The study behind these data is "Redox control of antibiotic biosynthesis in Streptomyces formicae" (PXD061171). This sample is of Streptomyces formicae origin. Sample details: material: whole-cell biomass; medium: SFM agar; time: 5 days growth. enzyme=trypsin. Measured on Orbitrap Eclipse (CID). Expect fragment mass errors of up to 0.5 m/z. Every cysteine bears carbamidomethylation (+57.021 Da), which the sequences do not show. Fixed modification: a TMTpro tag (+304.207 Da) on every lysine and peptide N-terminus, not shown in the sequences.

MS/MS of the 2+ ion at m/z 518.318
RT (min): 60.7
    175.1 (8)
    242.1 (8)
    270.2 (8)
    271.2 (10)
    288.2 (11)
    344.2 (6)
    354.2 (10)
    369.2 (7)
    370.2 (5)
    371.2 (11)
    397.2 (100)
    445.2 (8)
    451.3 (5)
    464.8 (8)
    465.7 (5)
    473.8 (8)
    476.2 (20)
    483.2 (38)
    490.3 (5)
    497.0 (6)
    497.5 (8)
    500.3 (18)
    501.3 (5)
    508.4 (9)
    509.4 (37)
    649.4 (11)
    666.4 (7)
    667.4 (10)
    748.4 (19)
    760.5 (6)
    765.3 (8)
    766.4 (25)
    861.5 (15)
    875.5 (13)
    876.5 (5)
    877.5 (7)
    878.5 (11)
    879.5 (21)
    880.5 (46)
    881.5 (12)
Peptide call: AMAAVIR, fairly confident, 85%
PTMs: only the fixed ones
Chemical formula: C39[13C]7H83N11[15N]2O11S
Calculated mass: 1034.6231 Da
Explained intensity: 23%
Bond coverage: 3 of 6
Protein match: Putative carboxypeptidase (KY5_7109, A0A291QKS6)
Position in protein: 172-178
Organism: Streptomyces formicae
Residues the ladder does not order: A1-A4
Assigned peaks: 175.1 [y1 +R], 288.2 [y2 +I], 649.4 [b4], 748.4 [b5 +V], 861.5 [b6 +I], 270.2 [y2-H2O], 271.2 [y2-NH3], 369.2 [y3-H2O], 490.3 [b2-NH3], 509.4 [parent-H2O++]